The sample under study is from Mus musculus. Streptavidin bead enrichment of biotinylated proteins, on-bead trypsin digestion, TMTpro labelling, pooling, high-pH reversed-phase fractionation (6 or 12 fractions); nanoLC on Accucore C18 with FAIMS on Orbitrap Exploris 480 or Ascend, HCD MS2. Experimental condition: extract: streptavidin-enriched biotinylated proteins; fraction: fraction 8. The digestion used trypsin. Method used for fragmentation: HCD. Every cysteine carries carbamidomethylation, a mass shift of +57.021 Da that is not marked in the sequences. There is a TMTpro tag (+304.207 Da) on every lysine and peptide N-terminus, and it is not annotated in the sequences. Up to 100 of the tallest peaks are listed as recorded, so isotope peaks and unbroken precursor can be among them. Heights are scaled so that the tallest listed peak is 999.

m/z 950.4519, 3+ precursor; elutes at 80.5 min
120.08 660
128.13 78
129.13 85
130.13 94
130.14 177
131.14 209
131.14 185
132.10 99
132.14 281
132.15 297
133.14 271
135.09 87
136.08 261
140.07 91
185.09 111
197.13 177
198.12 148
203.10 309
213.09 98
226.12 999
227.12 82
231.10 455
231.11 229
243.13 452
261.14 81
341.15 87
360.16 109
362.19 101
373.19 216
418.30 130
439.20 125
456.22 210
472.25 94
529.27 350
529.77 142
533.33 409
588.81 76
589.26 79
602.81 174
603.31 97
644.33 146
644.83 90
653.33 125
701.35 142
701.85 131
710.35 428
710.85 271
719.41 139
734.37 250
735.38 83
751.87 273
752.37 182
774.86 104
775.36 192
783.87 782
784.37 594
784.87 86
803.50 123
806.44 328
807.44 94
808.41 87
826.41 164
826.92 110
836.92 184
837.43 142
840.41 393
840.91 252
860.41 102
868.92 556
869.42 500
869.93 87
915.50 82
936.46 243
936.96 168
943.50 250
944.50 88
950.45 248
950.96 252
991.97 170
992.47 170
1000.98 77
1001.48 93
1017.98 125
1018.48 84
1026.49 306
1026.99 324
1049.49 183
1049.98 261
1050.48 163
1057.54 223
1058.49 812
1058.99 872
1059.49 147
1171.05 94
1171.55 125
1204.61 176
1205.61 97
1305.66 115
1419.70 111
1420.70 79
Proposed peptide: LDWSHNFTNM(ox)LGYTDPQFTEL
Match confidence: 0.99
Monoisotopic mass: 2848.3339 Da | Measured neutral mass: 2848.334 Da | Residues the ladder does not order: Y13-T14, P16-Q17, E20-L21
Fragment matches: 261.14 is y2; 362.19 is y3; 734.37 is y6; 418.30 is b1; 533.33 is b2; 719.41 is b3; 806.44 is b4; 943.50 is b5; 472.25 is b5(2+); 1057.54 is b6; 529.27 is b6(2+); 1204.61 is b7; 602.81 is b7(2+); 1305.66 is b8; 653.33 is b8(2+); 1419.70 is b9; 710.35 is b9(2+); 783.87 is b10(2+); 840.41 is b11(2+); 868.92 is b12(2+); 1000.98 is b14(2+); 1058.49 is b15(2+); 1171.05 is b17(2+); 243.13 is y2-18; 644.33 is b8-18(2+); 701.35 is b9-18(2+); 774.86 is b10-18(2+); 775.36 is b10-17(2+); 860.41 is b12-17(2+); 991.97 is b14-18(2+); 1049.49 is b15-18(2+); 1049.98 is b15-17(2+); 915.50 is a5; 950.45 is prec(3+); 185.09 is internal DP-28; 198.12 is internal PQ-28; 203.10 is internal TE-28; 213.09 is internal DP; 226.12 is internal PQ; 231.10 is internal TE; 341.15 is internal DPQ; 373.19 is internal PQF; 120.08 is immonium F; 136.08 is immonium Y; 128.13 is tag reporter; 129.13 is tag reporter; 130.13 is tag reporter; 130.14 is tag reporter; 131.14 is tag reporter; 131.14 is tag reporter; 132.14 is tag reporter; 132.15 is tag reporter; 133.14 is tag reporter; 227.12 is internal PQ M+1; 529.77 is b6(2+) M+1; 603.31 is b7(2+) M+1; 644.83 is b8-18(2+) M+1; 701.85 is b9-18(2+) M+1; 710.85 is b9(2+) M+1; 735.38 is y6 M+1; 784.37 is b10(2+) M+1; 784.87 is b10(2+) M+2; 807.44 is b4 M+1; 840.91 is b11(2+) M+1; 869.42 is b12(2+) M+1; 869.93 is b12(2+) M+2; 944.50 is b5 M+1; 992.47 is b14-18(2+) M+1; 1001.48 is b14(2+) M+1; 1050.48 is b15-17(2+) M+1; 1058.99 is b15(2+) M+1; 1059.49 is b15(2+) M+2; 1171.55 is b17(2+) M+1; 1205.61 is b7 M+1; 1420.70 is b9 M+1